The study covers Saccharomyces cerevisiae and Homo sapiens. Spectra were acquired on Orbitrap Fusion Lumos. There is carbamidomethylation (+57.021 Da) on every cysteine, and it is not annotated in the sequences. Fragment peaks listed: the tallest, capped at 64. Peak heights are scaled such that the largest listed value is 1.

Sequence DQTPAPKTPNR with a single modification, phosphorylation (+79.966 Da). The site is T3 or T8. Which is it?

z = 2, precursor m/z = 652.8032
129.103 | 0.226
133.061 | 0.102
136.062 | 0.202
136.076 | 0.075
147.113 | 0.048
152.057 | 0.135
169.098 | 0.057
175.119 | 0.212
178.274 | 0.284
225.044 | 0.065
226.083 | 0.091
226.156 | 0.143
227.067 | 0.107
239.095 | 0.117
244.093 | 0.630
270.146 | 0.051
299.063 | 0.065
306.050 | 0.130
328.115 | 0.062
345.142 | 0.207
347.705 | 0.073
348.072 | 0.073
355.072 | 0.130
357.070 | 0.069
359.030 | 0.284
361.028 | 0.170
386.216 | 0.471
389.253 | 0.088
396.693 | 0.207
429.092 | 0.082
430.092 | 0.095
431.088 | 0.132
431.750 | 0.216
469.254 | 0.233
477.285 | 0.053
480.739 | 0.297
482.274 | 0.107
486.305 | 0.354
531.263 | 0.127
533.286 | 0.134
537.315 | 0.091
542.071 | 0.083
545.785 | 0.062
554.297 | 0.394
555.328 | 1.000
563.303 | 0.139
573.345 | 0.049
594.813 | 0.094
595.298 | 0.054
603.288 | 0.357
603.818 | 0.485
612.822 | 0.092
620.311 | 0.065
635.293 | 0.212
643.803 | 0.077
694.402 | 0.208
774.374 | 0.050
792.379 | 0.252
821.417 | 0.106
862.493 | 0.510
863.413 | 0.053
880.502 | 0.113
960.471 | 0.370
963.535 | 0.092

The peptide is DQTPAPKT[+79.9663]PNR; the site is T8. Take y8(2+) at 480.739, y6 at 792.379 and y8 at 960.471: this evidence fits T8 and not T3.

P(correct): 99%
Assigned peaks:
- y1, 175.119
- y3, 386.216
- y6, 792.379
- y6(2+), 396.693
- y7, 863.413
- y8, 960.471
- y8(2+), 480.739
- y9(2+), 531.263
- y10(2+), 595.298
- b2, 244.093
- b3, 345.142
- y4-98, 469.254
- y6-98, 694.402
- y6-18, 774.374
- y6-98(2+), 347.705
- y8-98, 862.493
- y8-98(2+), 431.750
- y9-98, 963.535
- y9-98(2+), 482.274
- b2-18, 226.083
- b2-17, 227.067
- b3-17, 328.115
- b8-98, 821.417
- precursor-98(2+), 603.818
- precursor-18(2+), 643.803
- int. PA, 169.098
- int. PK, 226.156
- int. TPA, 270.146